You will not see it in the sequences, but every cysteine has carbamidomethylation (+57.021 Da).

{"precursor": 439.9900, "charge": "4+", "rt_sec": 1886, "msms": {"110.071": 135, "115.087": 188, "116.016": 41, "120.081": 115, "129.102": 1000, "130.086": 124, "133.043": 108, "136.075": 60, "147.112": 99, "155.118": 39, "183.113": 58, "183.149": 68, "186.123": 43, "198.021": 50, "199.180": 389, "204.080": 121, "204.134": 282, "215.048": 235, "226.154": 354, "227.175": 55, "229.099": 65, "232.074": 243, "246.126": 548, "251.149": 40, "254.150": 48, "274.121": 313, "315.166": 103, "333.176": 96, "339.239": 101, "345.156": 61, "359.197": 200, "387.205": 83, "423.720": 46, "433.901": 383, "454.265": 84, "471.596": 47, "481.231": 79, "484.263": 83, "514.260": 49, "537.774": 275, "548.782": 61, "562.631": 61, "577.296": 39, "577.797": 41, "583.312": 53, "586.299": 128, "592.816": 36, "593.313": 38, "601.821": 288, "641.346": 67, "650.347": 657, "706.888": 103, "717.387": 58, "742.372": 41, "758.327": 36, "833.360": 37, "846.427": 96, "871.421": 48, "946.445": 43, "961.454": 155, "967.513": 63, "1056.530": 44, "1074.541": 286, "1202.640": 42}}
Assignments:
y1-H2O 129.102
y1-NH3 130.086
immonium C(cam) 133.043
y1 147.112
y2-H2O 186.123
int. LL-CO 199.180
a2 204.080
y2 204.134
int. PK 226.154
int. LL 227.175
b2 232.074
int. CL-CO 246.126
int. CL 274.121
y3-H2O 315.166
y3 333.176
int. LPK 339.239
b3 345.156
y6++ 359.197
int. CLL 387.205
y7++ 423.720
y11+++ 433.901
int. PKLD 454.265
y12+++ 471.596
y8++ 481.231
int. DELR 514.260
y9++ 537.774
y14+++ 562.631
int. PKLDE 583.312
y10-H2O++ 592.816
y10-NH3++ 593.313
y10++ 601.821
y11-H2O++ 641.346
y11++ 650.347
y12++ 706.888
y6 717.387
y7 846.427
y8 961.454
y9-H2O 1056.530
y9 1074.541
y10 1202.640
Top hit: ACLLPKLDELRDEGK
Posterior probability: 90%
Calculated mass: 1755.9189 Da; Cleavages seen: 12 of 14; Organism: Homo sapiens; Precursor neutral mass: 1755.931 Da; Order not fixed by the main ion series: L10-D12

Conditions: The analysed material came from Homo sapiens. Recorded for this sample: material: urine; clinical group: healthy; extract: protein fraction (ultrafiltration retentate, digested); fraction: fraction 7-9; method: LC-MS/MS, Q Exactive. Peptides were fragmented with HCD.